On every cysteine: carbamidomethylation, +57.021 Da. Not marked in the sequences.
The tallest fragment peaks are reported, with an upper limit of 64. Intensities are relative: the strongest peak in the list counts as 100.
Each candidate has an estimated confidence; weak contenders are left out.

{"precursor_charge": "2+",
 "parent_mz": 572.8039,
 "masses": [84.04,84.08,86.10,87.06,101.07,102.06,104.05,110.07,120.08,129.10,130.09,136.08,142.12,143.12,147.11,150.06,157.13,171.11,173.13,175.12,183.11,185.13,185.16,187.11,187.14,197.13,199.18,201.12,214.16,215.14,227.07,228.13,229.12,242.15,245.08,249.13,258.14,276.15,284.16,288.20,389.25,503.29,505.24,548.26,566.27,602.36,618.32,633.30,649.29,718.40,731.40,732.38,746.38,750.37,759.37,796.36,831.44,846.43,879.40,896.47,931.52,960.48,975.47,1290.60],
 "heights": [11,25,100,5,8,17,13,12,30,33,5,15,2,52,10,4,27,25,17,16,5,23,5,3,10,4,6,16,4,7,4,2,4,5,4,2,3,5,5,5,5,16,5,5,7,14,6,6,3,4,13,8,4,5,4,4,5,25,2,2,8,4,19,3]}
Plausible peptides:
#1 LAEVVDELEK [90%]
PTMs: none | Formula: C50H85N11O19 | Calculated monoisotopic mass: 1143.6023 Da | Precursor error: -7.9 ppm | Cleavages seen: 7 of 9 | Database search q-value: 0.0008 | From protein: Ethylmalonyl-CoA decarboxylase (NEMVEDRAFT_v1g227269, A7SJU2) | Stretches of unproven order: L1-A2, D6-E7
Assigned peaks:
  84.04 Imm-E-H2O
  84.08 Imm-K-NH3
  86.10 Imm-L/I
  102.06 Imm-E
  129.10 y1-H2O
  130.09 y1-NH3
  147.11 y1
  157.13 a2
  185.13 b2
  258.14 y2-H2O
  276.15 y2
  389.25 y3
  633.30 y5
  732.38 y6
  831.44 y7
  960.48 y8

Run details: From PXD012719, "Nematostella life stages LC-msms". The analysed material came from Nematostella vectensis. The peptides result from digestion with trypsin. Data were collected on Q Exactive. Where isotope peaks gave a fragment's charge, it was converted to its singly charged m/z.